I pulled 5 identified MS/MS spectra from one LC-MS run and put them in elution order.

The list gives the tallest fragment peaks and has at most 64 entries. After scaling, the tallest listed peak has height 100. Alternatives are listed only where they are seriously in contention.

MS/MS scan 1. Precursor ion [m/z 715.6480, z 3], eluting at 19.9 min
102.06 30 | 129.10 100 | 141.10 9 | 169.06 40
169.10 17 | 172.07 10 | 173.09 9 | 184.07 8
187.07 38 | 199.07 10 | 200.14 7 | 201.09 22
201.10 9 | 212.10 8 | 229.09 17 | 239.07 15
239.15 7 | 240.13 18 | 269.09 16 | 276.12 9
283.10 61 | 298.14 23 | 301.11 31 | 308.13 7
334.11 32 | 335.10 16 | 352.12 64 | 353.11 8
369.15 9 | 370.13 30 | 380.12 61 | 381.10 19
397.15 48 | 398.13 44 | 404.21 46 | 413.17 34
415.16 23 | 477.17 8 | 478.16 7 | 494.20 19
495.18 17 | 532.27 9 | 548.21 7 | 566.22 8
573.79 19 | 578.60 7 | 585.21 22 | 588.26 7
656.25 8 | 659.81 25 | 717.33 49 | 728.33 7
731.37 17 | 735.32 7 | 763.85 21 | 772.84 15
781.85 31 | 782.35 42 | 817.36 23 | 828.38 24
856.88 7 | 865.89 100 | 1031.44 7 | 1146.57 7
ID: EGNNPAEN[Deamidated]GDAKTDQAQKAEG, confident
Precursor mass error: -1.5 ppm
Ion assignments: 865.89 [y17 2+], 283.10 [b3-H2O], 717.33 [y14 2+], 397.15 [b4-H2O], 404.21 [y4], 398.13 [b4-NH3], 782.35 [y15 2+ iso1], 169.06 [b2-H2O], 187.07 [b2], 413.17 [int. PAEN[Deamidated]], 781.85 [y15 2+], 301.11 [b3], 102.06 [a1], 659.81 [y13 2+], 828.38 [y8-H2O], 298.14 [int. PAE], 415.16 [b4], 817.36 [y16 2+], 201.09 [int. AE], 585.21 [int. PAEN[Deamidated]GD], 494.20 [b5-H2O], 573.79 [y11 2+], 731.37 [y7], 169.10 [int. PA], 495.18 [b5-NH3], 229.09 [int. NN], 772.84 [y15-H2O 2+], 172.07 [int. GN], 532.27 [y5], 276.12 [y3], 201.10 [int. NN-CO], 173.09 [int. AE-CO], 141.10 [int. PA-CO], 566.22 [b6-NH3], 212.10 [int. NP], 200.14 [int. AK], 856.88 [y17-H2O 2+], 1146.57 [y11]

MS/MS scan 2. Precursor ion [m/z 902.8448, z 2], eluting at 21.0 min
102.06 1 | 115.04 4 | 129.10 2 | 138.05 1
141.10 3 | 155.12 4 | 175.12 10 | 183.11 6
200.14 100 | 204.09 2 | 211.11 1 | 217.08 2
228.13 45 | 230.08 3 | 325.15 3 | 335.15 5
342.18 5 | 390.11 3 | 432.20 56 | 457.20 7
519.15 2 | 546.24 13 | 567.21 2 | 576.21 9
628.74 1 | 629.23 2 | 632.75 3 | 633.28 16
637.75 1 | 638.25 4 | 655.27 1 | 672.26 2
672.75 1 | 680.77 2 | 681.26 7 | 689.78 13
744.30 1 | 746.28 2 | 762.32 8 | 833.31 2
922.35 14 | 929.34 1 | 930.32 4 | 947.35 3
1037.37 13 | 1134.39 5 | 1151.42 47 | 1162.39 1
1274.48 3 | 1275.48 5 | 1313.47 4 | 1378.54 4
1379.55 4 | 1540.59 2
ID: C[Carbamidomethyl]HENINDC[Carbamidomethyl]ESNPC[Carbamidomethyl]R, confident
Precursor mass error: +1.5 ppm
Ion assignments: 200.14 [int. NI-CO], 432.20 [y3], 1151.42 [y9], 228.13 [int. NI], 633.28 [y5], 922.35 [y7], 689.78 [y11 2+], 1037.37 [y8], 546.24 [y4], 175.12 [y1], 576.21 [y9 2+], 762.32 [y6], 457.20 [int. NIND], 681.26 [y11-NH3 2+], 1134.39 [y9-NH3], 342.18 [int. NIN], 335.15 [y2], 1379.55 [y11 iso1], 1378.54 [y11], 632.75 [y10 2+], 230.08 [int. ND], 390.11 [int. NDC[Carbamidomethyl]], 680.77 [y11-H2O 2+], 217.08 [int. ES], 519.15 [int. NDC[Carbamidomethyl]E], 567.21 [y9-H2O 2+], 102.06 [E immonium], 744.30 [y6-H2O]

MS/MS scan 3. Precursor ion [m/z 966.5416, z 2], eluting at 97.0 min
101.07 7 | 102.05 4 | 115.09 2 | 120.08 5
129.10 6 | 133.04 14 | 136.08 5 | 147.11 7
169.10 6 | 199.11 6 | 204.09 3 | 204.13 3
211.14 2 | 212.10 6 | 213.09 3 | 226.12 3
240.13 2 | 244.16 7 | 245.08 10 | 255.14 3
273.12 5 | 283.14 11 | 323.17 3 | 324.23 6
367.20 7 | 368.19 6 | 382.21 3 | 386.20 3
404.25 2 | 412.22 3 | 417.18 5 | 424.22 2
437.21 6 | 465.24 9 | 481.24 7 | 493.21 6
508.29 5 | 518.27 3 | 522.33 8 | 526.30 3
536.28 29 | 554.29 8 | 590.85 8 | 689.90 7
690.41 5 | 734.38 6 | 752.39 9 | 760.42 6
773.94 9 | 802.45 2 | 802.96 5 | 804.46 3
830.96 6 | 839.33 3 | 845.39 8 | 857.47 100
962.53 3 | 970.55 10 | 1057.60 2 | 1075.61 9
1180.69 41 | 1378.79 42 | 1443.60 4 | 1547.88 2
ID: ATVGGPAPTPLLPPSATASVK, confident
Precursor mass error: -2.1 ppm
Ion assignments: 857.47 [y9], 1378.79 [y14], 1180.69 [y12], 536.28 [b7-H2O], 283.14 [int. GGPA], 970.55 [y10], 465.24 [b6-H2O], 773.94 [y16 2+], 1075.61 [b12], 752.39 [b9], 554.29 [b7], 590.85 [y12 2+], 522.33 [int. PTPLL], 244.16 [a3], 147.11 [y1], 367.20 [int. PAPT], 689.90 [y14 2+], 169.10 [int. PA], 368.19 [b5-H2O], 212.10 [int. GGP], 760.42 [y8], 199.11 [int. PT], 830.96 [y18 2+], 324.23 [int. PLL], 734.38 [b9-H2O], 129.10 [y1-H2O], 323.17 [int. GPAP], 526.30 [a7], 226.12 [int. GPA], 962.53 [b11], 386.20 [b5], 404.25 [y4], 1057.60 [b12-H2O], 802.45 [y17 2+], 211.14 [int. PL]

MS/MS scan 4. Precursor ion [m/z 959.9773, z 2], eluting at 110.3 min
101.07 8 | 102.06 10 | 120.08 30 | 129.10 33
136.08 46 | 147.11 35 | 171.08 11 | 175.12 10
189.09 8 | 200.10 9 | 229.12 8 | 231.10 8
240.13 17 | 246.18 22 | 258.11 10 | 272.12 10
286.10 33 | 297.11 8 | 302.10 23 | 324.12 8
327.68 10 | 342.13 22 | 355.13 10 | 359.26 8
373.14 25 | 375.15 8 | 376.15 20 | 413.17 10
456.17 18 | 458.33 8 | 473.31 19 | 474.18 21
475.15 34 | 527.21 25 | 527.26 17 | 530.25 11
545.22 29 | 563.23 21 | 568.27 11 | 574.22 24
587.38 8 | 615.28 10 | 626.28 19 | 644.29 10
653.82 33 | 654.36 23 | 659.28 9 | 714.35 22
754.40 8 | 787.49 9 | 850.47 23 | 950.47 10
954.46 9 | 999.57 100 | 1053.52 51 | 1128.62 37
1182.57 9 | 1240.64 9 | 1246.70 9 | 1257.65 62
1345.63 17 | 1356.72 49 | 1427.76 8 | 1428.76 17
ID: DSTSTAVEEPDSLEVLVK, confident
Precursor mass error: -1.0 ppm
Ion assignments: 999.57 [y9], 1257.65 [y11], 1356.72 [y12], 1128.62 [y10], 147.11 [y1], 129.10 [y1-H2O], 286.10 [b3-H2O], 545.22 [b6-H2O], 373.14 [b4-H2O], 246.18 [y2], 342.13 [int. EPD], 563.23 [b6], 474.18 [b5-H2O], 102.06 [E immonium], 644.29 [b7-H2O], 787.49 [y7], 359.26 [y3], 458.33 [y4], 1427.76 [y13], 324.12 [int. EPD-H2O], 587.38 [y5]

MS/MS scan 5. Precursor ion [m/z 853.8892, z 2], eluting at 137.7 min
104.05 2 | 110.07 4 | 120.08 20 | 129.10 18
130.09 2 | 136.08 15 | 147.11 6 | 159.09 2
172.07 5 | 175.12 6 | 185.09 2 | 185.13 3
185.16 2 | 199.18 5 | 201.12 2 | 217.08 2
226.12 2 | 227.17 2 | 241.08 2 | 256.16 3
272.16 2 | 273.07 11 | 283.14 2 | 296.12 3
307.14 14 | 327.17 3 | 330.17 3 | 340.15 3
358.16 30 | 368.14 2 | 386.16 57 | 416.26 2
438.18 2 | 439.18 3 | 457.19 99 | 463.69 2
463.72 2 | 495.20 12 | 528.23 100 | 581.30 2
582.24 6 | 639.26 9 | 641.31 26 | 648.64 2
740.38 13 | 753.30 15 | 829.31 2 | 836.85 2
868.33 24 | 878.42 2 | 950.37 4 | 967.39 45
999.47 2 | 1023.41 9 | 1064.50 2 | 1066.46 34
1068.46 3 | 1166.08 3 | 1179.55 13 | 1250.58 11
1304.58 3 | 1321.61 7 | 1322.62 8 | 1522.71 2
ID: [Acetyl]-DDIAALVVDNGSGMC[Carbamidomethyl]K, confident
Precursor mass error: -0.7 ppm
Ion assignments: 528.23 [b5], 457.19 [b4], 386.16 [b3], 967.39 [y9], 1066.46 [y10], 358.16 [a3], 641.31 [b6], 868.33 [y8], 129.10 [y1-H2O], 753.30 [y7], 307.14 [y2], 1179.55 [y11], 740.38 [b7], 495.20 [y4], 273.07 [b2], 1250.58 [y12], 639.26 [y6], 147.11 [y1], 582.24 [y5], 172.07 [int. NG], 950.37 [y9-NH3], 256.16 [int. IAA], 185.13 [int. IA], 439.18 [b4-H2O], 130.09 [y1-NH3], 438.18 [y3], 368.14 [b3-H2O], 104.05 [M immonium]

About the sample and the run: Species sampled: Homo sapiens. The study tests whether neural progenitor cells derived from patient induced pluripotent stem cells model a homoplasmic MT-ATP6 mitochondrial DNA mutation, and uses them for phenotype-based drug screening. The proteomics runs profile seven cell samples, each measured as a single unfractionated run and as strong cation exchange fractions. Experimental condition: method: strong cation exchange fractionation; extract: strong cation exchange peptide fraction; fraction: SCX fraction 2. Fragmentation = HCD.